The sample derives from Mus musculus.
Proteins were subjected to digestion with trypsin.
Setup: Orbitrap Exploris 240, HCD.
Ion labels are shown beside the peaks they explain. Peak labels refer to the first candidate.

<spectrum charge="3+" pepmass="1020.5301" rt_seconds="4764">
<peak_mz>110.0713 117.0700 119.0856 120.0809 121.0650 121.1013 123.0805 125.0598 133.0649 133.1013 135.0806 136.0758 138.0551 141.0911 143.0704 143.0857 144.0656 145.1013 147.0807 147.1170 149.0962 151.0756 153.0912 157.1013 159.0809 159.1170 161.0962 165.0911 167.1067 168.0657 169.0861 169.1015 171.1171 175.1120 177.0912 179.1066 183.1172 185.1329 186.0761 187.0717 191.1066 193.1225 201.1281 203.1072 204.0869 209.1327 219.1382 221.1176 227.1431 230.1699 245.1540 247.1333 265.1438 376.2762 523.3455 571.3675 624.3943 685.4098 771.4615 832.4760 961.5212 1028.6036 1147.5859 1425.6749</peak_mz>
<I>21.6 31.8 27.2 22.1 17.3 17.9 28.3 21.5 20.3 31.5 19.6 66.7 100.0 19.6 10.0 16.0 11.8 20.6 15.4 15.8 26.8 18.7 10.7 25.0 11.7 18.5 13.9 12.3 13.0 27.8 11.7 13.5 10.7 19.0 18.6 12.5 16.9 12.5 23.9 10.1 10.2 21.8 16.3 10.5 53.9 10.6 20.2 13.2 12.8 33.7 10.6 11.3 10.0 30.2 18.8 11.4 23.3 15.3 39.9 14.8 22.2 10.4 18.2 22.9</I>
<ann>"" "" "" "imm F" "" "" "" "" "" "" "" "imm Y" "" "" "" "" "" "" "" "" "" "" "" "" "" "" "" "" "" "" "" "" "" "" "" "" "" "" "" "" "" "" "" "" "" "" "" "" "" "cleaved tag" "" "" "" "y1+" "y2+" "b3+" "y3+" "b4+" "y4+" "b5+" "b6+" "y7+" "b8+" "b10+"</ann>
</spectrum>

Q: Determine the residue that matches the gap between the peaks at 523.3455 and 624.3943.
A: Observed 101.0488, residue mass 101.0477, matched to threonine (T).

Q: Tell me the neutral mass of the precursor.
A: Evaluating 3 × (m/z − 1.00728) gives 3058.568 Da.

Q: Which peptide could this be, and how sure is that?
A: [TMT6plex]-LIDNFEGEYDYVTNEGTVFTFK[TMT6plex]
Assignment confidence: very high

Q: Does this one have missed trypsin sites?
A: No.

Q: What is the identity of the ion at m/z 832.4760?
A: Peak at m/z 832.4760, assigned b5+: the first 5 residues (LIDNF), charge 1+.

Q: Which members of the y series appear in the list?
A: y1, y2, y3, y4 and y7.